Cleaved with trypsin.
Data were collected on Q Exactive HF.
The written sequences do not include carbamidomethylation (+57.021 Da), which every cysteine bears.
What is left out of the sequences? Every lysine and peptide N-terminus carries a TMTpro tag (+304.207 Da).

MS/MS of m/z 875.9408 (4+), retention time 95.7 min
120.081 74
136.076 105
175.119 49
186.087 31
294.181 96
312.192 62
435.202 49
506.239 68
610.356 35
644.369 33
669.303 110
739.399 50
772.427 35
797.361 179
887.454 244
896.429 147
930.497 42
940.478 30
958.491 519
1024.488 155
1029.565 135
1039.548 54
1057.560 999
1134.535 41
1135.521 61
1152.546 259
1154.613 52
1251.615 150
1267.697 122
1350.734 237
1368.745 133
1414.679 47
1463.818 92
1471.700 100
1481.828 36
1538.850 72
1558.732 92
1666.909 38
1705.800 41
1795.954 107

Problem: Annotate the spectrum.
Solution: 120.081 = imm F, 136.076 = imm Y, 175.119 = y1, 186.087 = internal GQ, 294.181 = internal PLT-H2O, 312.192 = internal PLT, 435.202 = y3, 506.239 = y4, 610.356 = internal PLTLGQ, 644.369 = b3, 669.303 = y5, 772.427 = b4, 797.361 = y6, 887.454 = b5, 896.429 = y7, 930.497 = a6, 940.478 = b6-H2O, 958.491 = b6, 1024.488 = y8, 1029.565 = a7, 1039.548 = b7-H2O, 1057.560 = b7, 1134.535 = y9-H2O, 1135.521 = y9-NH3, 1152.546 = y9, 1154.613 = b8, 1251.615 = y10, 1267.697 = b9, 1350.734 = b10-H2O, 1368.745 = b10, 1414.679 = y11, 1463.818 = b11-H2O, 1471.700 = y12, 1481.828 = b11, 1538.850 = b12, 1558.732 = y13, 1666.909 = b13, 1705.800 = y14, 1795.954 = b14

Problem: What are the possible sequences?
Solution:
1. THTQDAVPLTLGQEFSGYVQQVQYAMER	high, 99%

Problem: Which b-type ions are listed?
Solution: b3, b4, b5, b6, b7, b8, b9, b10, b11, b12, b13 and b14.